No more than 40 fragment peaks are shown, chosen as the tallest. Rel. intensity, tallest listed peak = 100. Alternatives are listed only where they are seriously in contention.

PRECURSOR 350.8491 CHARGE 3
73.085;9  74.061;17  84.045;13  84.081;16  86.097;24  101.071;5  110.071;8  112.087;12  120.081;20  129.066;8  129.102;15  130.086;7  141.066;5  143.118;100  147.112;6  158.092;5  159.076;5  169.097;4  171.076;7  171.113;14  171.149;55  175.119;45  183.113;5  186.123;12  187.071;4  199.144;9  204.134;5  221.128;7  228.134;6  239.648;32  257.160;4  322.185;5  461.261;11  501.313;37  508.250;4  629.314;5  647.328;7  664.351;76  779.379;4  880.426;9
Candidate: AVTDGEFRR
Assignment confidence: 99%
Molecular formula: C44H71N15O15
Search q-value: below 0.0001
Measured neutral mass: 1049.525 Da
Fragment assignments: imm(T) at 74.061, imm(E-H2O) at 84.045, imm(R-NH3) at 112.087, imm(F) at 120.081, a_2 at 143.118, y_1-NH3 at 158.092, int(GE-CO) at 159.076, b_2 at 171.113, y_1 at 175.119, int(GE) at 187.071, y_3 2+ at 239.648, y_3-NH3 at 461.261, y_5-NH3 at 647.328, y_5 at 664.351, y_6 at 779.379, y_7 at 880.426

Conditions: The biological material was derived from Priestia megaterium NBRC 15308 = ATCC 14581. Sample details: strain: NBRC 15308 (ATCC 14581). The peptides come from proteins digested with trypsin. Recorded on Q Exactive.